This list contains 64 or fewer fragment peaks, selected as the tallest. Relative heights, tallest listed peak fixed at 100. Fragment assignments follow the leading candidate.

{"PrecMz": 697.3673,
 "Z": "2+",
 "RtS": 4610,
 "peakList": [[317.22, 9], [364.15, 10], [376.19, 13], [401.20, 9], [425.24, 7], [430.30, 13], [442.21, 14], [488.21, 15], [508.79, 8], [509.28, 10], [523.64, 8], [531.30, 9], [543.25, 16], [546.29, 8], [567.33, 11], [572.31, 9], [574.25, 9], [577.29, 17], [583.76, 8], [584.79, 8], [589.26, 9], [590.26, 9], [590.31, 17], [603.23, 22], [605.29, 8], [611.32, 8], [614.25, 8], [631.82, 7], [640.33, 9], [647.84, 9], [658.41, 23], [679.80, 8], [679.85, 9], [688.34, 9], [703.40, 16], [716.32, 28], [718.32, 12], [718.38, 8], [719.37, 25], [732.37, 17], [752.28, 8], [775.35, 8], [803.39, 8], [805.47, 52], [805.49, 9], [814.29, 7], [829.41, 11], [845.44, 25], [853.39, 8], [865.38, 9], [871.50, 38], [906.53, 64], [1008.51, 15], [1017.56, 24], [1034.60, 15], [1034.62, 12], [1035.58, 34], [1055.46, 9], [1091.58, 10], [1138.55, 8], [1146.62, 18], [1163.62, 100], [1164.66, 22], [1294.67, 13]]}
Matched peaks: 317.22 y3 +IGK | 430.30 y4 +L | 658.41 y6 +DL | 805.47 y7 +F | 906.53 y8 +T | 1034.60 y9 +Q | 1163.62 y10 +E | 1294.67 y11 +M | 647.84 y11^2+ | 488.21 b4 | 589.26 b5 +T | 1017.56 y9-NH3 | 508.79 y9-H2O^2+ | 509.28 y9-NH3^2+ | 1146.62 y10-NH3 | 718.32 b6-H2O | 364.15 int. TFD | 376.19 int. FDL
Peptide: VMEQTFDLLIGK, confident, 99%
Modifications: none
Elemental formula: C63H104N14O19S
Intensity explained: 42%
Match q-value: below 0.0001
Source protein: Arginase-2, mitochondrial (ARG2, Q58DL1)
Location: 230-241
Precursor neutral mass: 1392.720 Da

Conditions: Species: Bos taurus. Digestion enzyme: trypsin. The measurements were made on timsTOF Pro.